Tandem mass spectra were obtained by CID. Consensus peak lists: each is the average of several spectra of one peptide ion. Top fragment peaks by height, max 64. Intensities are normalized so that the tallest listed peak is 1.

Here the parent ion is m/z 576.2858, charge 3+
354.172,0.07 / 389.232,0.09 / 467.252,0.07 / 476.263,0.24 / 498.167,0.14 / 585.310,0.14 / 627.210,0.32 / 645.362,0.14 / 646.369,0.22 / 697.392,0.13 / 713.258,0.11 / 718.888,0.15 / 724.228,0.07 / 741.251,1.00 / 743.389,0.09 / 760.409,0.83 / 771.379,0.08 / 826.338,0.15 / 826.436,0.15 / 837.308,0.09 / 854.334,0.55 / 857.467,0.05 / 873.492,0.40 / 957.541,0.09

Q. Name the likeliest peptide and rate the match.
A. {"HMNDENILNAVSIEK": "very strong"}

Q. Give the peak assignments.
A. [(389.23, "y3"), (476.26, "y4"), (646.37, "y6"), (760.41, "y7"), (873.49, "y8"), (498.17, "b4"), (627.21, "b5"), (741.25, "b6"), (854.33, "b7"), (743.39, "y7-NH3"), (724.23, "b6-NH3"), (837.31, "b7-NH3"), (713.26, "a6"), (826.34, "a7")]

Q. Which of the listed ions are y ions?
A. y3, y4, y6, y7 and y8.